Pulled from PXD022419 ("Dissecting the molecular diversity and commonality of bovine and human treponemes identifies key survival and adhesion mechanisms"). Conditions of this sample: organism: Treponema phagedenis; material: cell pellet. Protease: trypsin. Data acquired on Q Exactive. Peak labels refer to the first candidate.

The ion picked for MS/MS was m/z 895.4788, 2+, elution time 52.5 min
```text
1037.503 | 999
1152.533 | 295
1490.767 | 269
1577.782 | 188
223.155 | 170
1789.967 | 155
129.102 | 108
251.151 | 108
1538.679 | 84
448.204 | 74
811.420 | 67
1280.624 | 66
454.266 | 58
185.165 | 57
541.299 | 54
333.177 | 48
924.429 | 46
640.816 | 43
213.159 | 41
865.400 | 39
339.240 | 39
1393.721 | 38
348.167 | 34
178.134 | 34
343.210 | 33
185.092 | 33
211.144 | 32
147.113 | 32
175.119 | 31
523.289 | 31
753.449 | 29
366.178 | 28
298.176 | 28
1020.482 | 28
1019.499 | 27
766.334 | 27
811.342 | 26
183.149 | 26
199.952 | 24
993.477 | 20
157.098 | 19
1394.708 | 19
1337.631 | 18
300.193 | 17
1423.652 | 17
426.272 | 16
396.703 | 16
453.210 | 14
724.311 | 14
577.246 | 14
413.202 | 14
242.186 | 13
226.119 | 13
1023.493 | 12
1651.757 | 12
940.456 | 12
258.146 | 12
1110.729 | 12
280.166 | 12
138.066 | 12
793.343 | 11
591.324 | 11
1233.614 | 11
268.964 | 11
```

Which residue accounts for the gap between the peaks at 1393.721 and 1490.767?
Measured gap 97.046 versus residue mass 97.053: a match to proline (P).

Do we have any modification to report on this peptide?
No, none.

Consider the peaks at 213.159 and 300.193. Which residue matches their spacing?
Observed difference: 87.034. Matching residue: serine (S). Residue mass: 87.032.

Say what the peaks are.
157.098 int(SP-CO)
175.119 y1
183.149 int(PL-CO)
185.092 int(SP)
185.165 a2
211.144 int(PL)
213.159 b2
242.186 int(LK)
280.166 int(SPL-H2O)
298.176 int(SPL)
300.193 b3
339.240 int(PLK)
343.210 y3
426.272 int(SPLK)
454.266 int(PLKD)
591.324 y5
640.816 y11++
753.449 b7
811.420 y7
940.456 y8
1019.499 y9-H2O
1020.482 y9-NH3
1037.503 y9
1152.533 y10
1280.624 y11
1393.721 y12
1490.767 y13
1577.782 y14

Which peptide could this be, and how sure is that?
IVSPLKDPEGYFTPAR
Reliability: 99%

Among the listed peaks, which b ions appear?
b2, b3 and b7.

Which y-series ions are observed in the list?
y1, y3, y5, y7, y8, y9, y10, y11, y12, y13 and y14.